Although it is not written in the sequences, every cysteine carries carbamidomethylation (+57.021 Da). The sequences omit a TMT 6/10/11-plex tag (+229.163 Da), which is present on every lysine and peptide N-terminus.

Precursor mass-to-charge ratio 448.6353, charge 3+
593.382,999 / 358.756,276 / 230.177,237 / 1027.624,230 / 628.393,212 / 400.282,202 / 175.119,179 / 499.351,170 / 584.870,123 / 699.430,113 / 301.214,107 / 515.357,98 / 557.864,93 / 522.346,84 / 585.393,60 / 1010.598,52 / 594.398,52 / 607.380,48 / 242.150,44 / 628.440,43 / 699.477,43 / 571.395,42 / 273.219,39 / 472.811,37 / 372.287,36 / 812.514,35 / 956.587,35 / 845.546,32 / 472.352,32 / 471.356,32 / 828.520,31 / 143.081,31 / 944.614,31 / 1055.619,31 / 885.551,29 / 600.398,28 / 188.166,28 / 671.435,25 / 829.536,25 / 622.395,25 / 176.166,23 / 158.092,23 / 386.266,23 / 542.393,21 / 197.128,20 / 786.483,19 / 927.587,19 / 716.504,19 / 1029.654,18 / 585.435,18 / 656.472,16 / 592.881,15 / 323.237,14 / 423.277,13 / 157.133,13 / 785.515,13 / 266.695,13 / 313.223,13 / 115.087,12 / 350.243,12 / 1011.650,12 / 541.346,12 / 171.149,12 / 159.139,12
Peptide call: AVVEALKR
Confidence: 99%
Elemental formula: C55[13C]8H112N14[15N]2O15
Calculated monoisotopic mass: 1342.8702 Da
Precursor error: +10.3 ppm
Intensity explained: 46%
Cleavages seen: 7 of 7
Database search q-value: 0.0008
Neutral mass: 1342.884 Da
Order taken from the database: none
Matched peaks: 175.119 (y1); 266.695 (y2++); 323.237 (y3++); 716.504 (y4); 358.756 (y4++); 845.546 (y5); 423.277 (y5++); 944.614 (y6); 472.811 (y6++); 522.346 (y7++); 301.214 (b1); 400.282 (b2); 499.351 (b3); 628.393 (b4); 699.430 (b5); 812.514 (b6); 585.393 (b7++); 158.092 (y1-NH3); 515.357 (y2-NH3); 628.440 (y3-NH3); 699.477 (y4-NH3); 350.243 (y4-NH3++); 828.520 (y5-NH3); 927.587 (y6-NH3); 273.219 (a1); 372.287 (a2); 471.356 (a3); 600.398 (a4); 671.435 (a5); 542.393 (internal ALK)

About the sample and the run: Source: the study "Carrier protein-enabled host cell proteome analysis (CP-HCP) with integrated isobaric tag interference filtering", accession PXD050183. The sample under study is from Escherichia coli. Sample details: strain: DH5-alpha; material: cell lysate digest; medium: LB broth. The digesting enzyme was trypsin. The measurements used Orbitrap Fusion as the mass spectrometer and HCD for fragmentation.